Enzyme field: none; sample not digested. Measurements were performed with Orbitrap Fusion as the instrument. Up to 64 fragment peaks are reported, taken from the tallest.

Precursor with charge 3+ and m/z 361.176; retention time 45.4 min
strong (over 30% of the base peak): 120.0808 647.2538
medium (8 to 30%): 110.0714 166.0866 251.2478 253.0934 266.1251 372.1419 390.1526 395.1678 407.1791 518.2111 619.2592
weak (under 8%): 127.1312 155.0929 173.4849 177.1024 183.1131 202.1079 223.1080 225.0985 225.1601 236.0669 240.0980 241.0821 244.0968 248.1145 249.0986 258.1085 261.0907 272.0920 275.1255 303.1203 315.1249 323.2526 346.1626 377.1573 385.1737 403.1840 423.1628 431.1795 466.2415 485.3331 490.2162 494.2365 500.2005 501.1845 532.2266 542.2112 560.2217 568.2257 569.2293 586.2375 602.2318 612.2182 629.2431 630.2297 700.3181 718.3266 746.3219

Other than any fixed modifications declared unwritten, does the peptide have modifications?
No, nothing to report.

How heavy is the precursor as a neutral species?
Multiplying (m/z − 1.00728) by 3 gives a neutral mass of 1080.506 Da.

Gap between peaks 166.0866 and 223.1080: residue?
Measured gap 57.0214 versus residue mass 57.0215: a match to glycine (G).

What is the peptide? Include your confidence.
DHHQEVIGF - confident

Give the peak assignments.
110.0714 [immonium H]; 120.0808 [immonium F]; 166.0866 [y1]; 223.1080 [y2]; 225.0985 [a2]; 240.0980 [QE-H2O internal]; 253.0934 [b2]; 258.1085 [QE internal]; 266.1251 [HQ internal]; 275.1255 [HH internal]; 315.1249 [b5-H2O++]; 372.1419 [b3-H2O]; 377.1573 [HQE-H2O internal]; 390.1526 [b3]; 395.1678 [HQE internal]; 403.1840 [HHQ internal]; 490.2162 [a4]; 494.2365 [HQEV internal]; 500.2005 [b4-H2O]; 501.1845 [b4-NH3]; 518.2111 [b4]; 532.2266 [HHQE internal]; 619.2592 [a5]; 629.2431 [b5-H2O]; 630.2297 [b5-NH3]; 647.2538 [b5]; 718.3266 [a6]; 746.3219 [b6]

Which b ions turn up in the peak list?
b2, b3, b4, b5 and b6.